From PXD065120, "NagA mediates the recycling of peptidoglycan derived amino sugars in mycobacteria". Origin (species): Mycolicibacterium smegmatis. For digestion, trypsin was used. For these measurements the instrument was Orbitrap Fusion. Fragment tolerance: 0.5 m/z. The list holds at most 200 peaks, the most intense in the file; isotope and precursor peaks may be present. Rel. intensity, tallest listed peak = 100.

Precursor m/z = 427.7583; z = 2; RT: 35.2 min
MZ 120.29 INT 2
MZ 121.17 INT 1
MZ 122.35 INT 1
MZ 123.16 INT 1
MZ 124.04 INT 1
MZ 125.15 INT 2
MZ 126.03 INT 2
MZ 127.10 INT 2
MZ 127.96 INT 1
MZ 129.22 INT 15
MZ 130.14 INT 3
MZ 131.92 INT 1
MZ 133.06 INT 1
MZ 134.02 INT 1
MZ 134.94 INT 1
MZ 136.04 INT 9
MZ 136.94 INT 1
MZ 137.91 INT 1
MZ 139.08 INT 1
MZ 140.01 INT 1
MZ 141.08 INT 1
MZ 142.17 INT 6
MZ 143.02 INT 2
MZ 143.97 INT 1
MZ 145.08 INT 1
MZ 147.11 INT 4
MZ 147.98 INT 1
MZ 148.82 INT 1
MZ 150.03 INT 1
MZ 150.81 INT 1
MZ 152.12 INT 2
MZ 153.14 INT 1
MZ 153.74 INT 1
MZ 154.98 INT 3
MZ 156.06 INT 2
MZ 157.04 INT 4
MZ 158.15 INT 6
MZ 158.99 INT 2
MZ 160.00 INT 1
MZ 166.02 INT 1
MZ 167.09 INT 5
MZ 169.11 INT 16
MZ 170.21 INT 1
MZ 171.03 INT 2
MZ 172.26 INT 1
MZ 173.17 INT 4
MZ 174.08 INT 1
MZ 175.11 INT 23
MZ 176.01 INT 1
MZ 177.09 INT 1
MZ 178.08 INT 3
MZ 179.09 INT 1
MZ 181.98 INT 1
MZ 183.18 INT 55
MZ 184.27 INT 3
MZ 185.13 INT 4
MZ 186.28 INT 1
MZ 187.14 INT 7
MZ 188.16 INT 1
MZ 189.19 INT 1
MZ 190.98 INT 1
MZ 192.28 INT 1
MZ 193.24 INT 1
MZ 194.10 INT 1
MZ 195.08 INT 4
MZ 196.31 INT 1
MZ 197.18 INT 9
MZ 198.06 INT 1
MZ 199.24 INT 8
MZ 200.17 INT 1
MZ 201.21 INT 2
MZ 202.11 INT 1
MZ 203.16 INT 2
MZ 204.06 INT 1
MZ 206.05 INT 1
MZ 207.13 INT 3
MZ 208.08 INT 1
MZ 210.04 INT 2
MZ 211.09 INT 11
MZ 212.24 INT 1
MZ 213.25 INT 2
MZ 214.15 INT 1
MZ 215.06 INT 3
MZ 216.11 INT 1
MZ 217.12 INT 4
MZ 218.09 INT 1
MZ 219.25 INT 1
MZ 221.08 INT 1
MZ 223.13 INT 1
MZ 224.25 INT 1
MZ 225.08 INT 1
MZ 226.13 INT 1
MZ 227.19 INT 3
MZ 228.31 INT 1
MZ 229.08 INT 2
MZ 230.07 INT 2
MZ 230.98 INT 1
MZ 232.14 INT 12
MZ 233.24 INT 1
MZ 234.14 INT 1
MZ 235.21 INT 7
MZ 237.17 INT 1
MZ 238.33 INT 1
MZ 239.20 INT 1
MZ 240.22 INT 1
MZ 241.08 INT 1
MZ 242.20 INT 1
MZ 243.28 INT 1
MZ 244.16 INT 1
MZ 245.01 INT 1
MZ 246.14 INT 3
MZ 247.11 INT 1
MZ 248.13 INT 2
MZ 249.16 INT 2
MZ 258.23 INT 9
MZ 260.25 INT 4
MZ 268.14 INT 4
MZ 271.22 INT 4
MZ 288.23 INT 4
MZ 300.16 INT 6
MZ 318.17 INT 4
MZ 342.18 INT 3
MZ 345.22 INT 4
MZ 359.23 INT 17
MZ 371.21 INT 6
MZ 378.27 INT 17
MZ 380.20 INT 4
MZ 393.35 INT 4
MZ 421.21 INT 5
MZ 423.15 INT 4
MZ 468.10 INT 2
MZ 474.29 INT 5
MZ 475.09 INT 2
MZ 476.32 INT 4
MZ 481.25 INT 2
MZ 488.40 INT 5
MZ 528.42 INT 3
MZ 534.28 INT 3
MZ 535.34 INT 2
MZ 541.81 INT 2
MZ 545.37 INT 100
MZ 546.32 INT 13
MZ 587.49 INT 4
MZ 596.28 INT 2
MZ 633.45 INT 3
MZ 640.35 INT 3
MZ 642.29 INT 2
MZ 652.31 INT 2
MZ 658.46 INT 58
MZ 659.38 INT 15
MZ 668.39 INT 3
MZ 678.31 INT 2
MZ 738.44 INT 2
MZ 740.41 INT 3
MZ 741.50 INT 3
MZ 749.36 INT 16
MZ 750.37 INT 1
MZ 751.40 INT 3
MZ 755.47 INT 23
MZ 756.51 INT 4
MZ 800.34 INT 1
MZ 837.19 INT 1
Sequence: VPIGEALR 0.99
Modified residues: none
Molecular formula: C38H67N11O11
Monoisotopic mass: 853.5022 Da
Mass error: -0.1 ppm
Bond coverage: 7 of 7
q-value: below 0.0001
Protein match: Peptidase S9, prolyl oligopeptidase (MSMEG_4633, A0R158)
Position in protein: 590-597
Precursor neutral mass: 853.502 Da
Peaks accounted for: 175.11 (y1), 288.23 (y2), 359.23 (y3), 488.40 (y4), 545.37 (y5), 658.46 (y6), 755.47 (y7), 378.27 (y7²⁺), 197.18 (b2), 158.15 (y1-NH3), 271.22 (y2-NH3), 169.11 (a2), 546.32 (y5+i), 659.38 (y6+i), 756.51 (y7+i)